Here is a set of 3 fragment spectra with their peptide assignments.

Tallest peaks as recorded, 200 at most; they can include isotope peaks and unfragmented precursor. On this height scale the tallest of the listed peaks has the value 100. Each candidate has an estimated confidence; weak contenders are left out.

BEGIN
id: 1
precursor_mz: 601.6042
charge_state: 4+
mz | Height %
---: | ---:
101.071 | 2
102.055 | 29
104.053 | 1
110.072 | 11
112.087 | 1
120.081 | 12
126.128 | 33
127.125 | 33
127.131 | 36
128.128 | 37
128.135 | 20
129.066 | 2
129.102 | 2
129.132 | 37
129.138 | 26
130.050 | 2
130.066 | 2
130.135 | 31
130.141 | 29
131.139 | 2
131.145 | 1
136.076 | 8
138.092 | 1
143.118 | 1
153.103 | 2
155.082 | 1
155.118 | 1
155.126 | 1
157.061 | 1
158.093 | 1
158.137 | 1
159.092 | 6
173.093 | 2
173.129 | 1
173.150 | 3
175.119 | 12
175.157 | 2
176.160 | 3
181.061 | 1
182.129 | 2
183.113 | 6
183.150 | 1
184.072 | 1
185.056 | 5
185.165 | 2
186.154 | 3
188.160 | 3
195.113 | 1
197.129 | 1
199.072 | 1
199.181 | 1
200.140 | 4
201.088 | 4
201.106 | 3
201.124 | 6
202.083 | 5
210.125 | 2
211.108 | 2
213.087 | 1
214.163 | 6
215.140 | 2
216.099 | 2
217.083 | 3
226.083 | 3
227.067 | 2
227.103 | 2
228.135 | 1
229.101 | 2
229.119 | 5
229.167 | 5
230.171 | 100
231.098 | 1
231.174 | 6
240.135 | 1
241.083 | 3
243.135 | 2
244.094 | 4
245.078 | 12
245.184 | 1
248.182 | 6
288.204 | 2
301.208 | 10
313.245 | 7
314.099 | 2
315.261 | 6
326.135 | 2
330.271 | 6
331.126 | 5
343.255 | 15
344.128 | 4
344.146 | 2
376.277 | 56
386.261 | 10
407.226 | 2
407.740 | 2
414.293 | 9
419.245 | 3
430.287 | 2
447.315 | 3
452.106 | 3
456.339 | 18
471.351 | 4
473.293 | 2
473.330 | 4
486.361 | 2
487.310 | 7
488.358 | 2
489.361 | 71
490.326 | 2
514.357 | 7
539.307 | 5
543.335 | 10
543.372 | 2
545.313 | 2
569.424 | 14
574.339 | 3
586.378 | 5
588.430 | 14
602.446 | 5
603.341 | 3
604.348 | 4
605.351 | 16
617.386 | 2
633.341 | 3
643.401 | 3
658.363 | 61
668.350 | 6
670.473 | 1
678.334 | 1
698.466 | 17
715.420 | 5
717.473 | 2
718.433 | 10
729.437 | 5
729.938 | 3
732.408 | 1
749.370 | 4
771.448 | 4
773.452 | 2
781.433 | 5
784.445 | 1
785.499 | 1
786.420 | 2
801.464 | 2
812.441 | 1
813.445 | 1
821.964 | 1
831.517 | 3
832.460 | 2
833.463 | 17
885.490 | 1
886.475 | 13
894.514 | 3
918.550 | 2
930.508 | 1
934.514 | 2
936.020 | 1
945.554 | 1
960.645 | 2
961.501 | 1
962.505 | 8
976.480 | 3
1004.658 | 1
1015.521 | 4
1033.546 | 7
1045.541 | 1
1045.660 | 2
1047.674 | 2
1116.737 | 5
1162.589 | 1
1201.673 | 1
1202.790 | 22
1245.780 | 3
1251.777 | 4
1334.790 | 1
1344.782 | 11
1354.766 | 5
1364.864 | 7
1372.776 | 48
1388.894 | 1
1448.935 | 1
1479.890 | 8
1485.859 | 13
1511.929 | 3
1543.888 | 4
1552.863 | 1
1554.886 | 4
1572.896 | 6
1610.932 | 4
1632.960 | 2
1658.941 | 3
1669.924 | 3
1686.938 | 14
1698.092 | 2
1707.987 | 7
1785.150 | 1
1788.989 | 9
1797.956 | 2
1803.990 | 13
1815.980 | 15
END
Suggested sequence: (+229.16)-ALEDIDEK(+229.16)ISNEVLK(+229.16) (confidence 99%)
Calculated monoisotopic mass: 2402.3877 Da
Fragment assignments: E immonium 102.055, reporter ion 126.128, reporter ion 127.125, reporter ion 127.131, reporter ion 128.128, reporter ion 128.135, reporter ion 129.132, reporter ion 129.138, reporter ion 130.135, reporter ion 130.141, reporter ion 131.139, reporter ion 131.145, intact tag 230.171, intact tag M+1 231.174, y2(2+) 245.184, b1 301.208, SNE internal 331.126, DID internal 344.146, y1 376.277, b2 414.293, y2-H2O 471.351, y2 489.361, b3 543.335, y3 588.430, b4 658.363, IDEK(+229.16) internal 715.420, y4 717.473, b5 771.448, y5 831.517, b6 886.475, y6 918.550, b7 1015.521, a8 1344.782, b8-H2O 1354.766, b8 1372.776, y8 1388.894, b9 1485.859, b10-H2O 1554.886, b10 1572.896, y10 1632.960, a11 1658.941, b11-NH3 1669.924, b11 1686.938, b12-H2O 1797.956, b12 1815.980

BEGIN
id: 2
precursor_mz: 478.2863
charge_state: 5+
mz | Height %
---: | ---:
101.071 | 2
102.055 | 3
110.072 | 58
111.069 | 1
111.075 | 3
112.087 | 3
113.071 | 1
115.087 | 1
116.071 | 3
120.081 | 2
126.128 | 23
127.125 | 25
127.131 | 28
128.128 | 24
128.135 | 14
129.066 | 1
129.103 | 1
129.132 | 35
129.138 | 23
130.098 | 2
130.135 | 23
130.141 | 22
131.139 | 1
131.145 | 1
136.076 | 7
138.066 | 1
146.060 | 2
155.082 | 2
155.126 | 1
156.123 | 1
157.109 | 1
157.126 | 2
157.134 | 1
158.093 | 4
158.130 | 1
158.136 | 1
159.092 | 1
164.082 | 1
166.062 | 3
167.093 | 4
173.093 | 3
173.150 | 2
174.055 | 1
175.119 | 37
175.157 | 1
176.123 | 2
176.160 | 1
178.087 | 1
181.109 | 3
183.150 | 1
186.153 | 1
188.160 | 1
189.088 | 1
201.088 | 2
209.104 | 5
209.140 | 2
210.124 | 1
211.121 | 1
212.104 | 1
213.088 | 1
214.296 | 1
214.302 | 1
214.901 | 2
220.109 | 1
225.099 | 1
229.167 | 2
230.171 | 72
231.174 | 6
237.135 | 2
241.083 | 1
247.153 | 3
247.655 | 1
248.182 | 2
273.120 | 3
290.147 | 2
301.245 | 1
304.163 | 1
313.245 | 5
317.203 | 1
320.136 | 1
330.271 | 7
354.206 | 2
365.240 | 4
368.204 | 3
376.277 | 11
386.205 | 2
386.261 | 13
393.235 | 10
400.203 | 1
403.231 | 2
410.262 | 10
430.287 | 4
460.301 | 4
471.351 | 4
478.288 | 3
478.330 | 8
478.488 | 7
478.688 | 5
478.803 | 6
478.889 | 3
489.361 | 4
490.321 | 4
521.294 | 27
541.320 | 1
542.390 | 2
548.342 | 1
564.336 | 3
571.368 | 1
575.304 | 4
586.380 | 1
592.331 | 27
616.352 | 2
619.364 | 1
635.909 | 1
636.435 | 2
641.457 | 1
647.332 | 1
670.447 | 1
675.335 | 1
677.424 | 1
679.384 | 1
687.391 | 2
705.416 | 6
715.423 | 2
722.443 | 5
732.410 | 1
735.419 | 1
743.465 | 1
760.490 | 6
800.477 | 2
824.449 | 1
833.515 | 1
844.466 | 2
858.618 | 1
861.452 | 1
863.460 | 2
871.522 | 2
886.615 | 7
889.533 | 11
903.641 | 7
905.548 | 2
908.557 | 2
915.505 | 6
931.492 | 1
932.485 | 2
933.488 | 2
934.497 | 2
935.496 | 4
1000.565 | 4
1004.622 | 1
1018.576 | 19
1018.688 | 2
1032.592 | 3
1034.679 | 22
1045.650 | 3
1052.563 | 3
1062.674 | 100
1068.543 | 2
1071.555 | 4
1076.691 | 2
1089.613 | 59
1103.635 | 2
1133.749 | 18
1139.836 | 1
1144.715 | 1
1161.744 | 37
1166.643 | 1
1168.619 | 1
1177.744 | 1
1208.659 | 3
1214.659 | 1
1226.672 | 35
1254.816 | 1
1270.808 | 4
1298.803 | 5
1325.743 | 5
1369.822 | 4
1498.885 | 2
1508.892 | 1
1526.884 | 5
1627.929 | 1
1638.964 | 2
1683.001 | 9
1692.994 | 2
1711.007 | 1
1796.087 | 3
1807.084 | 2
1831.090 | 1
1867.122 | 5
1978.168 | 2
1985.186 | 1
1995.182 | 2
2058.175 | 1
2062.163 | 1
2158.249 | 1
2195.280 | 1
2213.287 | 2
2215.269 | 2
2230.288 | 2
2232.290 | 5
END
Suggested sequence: (+229.16)-YQALK(+229.16)VHAEEK(+229.16)LDR (confidence 99%)
Calculated monoisotopic mass: 2386.3941 Da
Fragment assignments: Q immonium 101.071, E immonium 102.055, H immonium 110.072, H immonium M+1 111.075, R-NH3 immonium 112.087, reporter ion 126.128, reporter ion 127.125, reporter ion 127.131, reporter ion 128.128, reporter ion 128.135, reporter ion 129.132, reporter ion 129.138, reporter ion 130.135, reporter ion 130.141, reporter ion 131.139, reporter ion 131.145, Y immonium 136.076, y1-H2O 157.109, y1-NH3 158.093, AE-CO internal 173.093, y1 175.119, y1 M+1 176.123, HA-CO internal 181.109, AE internal 201.088, HA internal 209.104, VH-CO internal 209.140, intact tag 230.171, intact tag M+1 231.174, VH internal 237.135, y2-NH3 273.120, y2 290.147, a1 365.240, y3-NH3 386.205, b1 393.235, y3 403.231, LK(+229.16) internal 471.351, precursor(5+) 478.288, precursor(5+) M+1 478.488, precursor(5+) M+2 478.688, precursor(5+) M+3 478.889, b2 521.294, ALK(+229.16) internal 542.390, a3 564.336, b3-NH3 575.304, K(+229.16)LD internal 586.380, b3 592.331, EEK(+229.16) internal 616.352, ALK(+229.16)V internal 641.457, QALK(+229.16) internal 670.447, a4 677.424, AEEK(+229.16) internal 687.391, b4 705.416, EK(+229.16)LD internal 715.423, y4-NH3 743.465, y4 760.490, y5-H2O 871.522, y5 889.533, y6-H2O 1000.565, y6 1018.576, a5 1034.679, b5-NH3 1045.650, b5 1062.674, y7 1089.613, a6 1133.749, b6-NH3 1144.715, b6 1161.744, y8-H2O 1208.659, y8 1226.672, a7 1270.808, b7 1298.803, y9 1325.743, b9 1498.885, b10 1627.929, y10 1683.001, y11 1796.087, y12 1867.122, y13-NH3 1978.168, b11 1985.186, y13 1995.182, b13-H2O 2195.280, b13 2213.287

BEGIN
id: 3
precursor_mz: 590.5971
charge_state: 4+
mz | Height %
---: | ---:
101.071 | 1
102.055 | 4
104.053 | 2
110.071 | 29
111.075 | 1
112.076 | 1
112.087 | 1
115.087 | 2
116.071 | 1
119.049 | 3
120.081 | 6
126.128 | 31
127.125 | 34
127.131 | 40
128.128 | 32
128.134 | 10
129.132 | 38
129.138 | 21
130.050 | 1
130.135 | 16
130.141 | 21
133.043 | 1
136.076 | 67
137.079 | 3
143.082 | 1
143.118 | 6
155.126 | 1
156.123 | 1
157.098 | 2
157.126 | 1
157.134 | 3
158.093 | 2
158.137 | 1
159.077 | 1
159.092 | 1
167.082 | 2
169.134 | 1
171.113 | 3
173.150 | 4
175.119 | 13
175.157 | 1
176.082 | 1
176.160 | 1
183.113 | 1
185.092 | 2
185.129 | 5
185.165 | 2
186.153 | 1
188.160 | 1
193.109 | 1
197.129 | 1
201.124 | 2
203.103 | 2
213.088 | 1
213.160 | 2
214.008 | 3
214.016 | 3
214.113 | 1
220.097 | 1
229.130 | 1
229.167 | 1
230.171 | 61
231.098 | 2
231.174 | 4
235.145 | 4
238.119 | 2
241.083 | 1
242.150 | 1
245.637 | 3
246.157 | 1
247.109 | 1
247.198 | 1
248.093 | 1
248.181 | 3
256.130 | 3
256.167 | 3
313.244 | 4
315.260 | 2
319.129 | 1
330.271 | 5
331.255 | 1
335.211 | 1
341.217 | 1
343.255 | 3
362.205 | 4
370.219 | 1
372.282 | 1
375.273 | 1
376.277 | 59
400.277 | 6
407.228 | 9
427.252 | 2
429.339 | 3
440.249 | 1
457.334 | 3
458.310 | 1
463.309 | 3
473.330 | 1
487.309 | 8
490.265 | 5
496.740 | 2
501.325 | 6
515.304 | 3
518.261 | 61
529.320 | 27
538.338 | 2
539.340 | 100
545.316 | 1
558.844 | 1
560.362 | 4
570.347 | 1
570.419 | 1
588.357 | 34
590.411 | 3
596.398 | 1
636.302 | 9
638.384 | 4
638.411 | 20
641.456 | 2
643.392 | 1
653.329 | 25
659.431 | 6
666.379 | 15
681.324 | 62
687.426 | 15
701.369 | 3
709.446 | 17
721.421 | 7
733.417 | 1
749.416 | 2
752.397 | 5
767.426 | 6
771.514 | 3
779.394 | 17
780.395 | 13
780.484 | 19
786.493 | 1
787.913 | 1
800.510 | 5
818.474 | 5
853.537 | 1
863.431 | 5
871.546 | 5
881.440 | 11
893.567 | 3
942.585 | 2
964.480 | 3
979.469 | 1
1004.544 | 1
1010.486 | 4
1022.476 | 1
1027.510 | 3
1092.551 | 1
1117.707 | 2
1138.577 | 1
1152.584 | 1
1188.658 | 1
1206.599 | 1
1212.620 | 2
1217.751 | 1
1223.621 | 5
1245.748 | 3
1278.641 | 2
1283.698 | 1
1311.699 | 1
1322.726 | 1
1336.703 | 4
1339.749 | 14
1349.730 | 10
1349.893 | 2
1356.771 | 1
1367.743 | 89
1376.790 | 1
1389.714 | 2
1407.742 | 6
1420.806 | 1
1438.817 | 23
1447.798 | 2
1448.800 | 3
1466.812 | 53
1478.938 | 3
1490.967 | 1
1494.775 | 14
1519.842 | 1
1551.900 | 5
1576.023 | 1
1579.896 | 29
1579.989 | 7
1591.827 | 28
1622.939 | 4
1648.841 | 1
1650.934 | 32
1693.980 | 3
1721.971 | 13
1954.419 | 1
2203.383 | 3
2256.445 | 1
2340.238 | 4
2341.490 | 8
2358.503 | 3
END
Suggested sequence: (+229.16)-C(+57.02)QYVTEK(+229.16)VLAAVYK(+229.16) (confidence 99%)
Calculated monoisotopic mass: 2358.3590 Da
Fragment assignments: Q immonium 101.071, E immonium 102.055, AA-CO internal 115.087, reporter ion 126.128, reporter ion 127.125, reporter ion 127.131, reporter ion 128.128, reporter ion 128.134, reporter ion 129.132, reporter ion 129.138, reporter ion 130.135, reporter ion 130.141, C(cam) immonium 133.043, Y immonium 136.076, Y immonium M+1 137.079, AA internal 143.082, AV-CO internal 143.118, LA-CO internal 157.134, AV internal 171.113, VT-H2O internal 183.113, LA internal 185.129, VL-CO internal 185.165, VT internal 201.124, TE-CO internal 203.103, TE-H2O internal 213.088, VL internal 213.160, intact tag 230.171, TE internal 231.098, intact tag M+1 231.174, AAV internal 242.150, LAA internal 256.167, a1 362.205, y1 376.277, K(+229.16)V-CO internal 429.339, K(+229.16)V internal 457.334, EK(+229.16) internal 487.309, a2 490.265, b2 518.261, y2 539.340, y11(3+) 560.362, TEK(+229.16)-H2O internal 570.347, K(+229.16)VL internal 570.419, TEK(+229.16) internal 588.357, y3 638.411, K(+229.16)VLA internal 641.456, a3 653.329, b3 681.324, VTEK(+229.16) internal 687.426, y4 709.446, y5 780.484, b5-H2O 863.431, b5 881.440, y6 893.567, b6 1010.486, a7 1339.749, b7-H2O 1349.730, y8 1349.893, b7 1367.743, a8 1438.817, b8-H2O 1448.800, b8 1466.812, y9 1478.938, a9 1551.900, b9 1579.896, y10 1579.989, a10 1622.939, b10 1650.934, a11 1693.980, b11 1721.971

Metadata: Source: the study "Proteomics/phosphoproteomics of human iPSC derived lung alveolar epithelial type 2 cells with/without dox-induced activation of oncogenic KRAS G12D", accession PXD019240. Material from Homo sapiens was analysed. The digest was prepared with trypsin. Acquisition was done on Q Exactive HF-X. Multiply charged fragments may be listed at their singly charged m/z, since the data were charge-deconvoluted.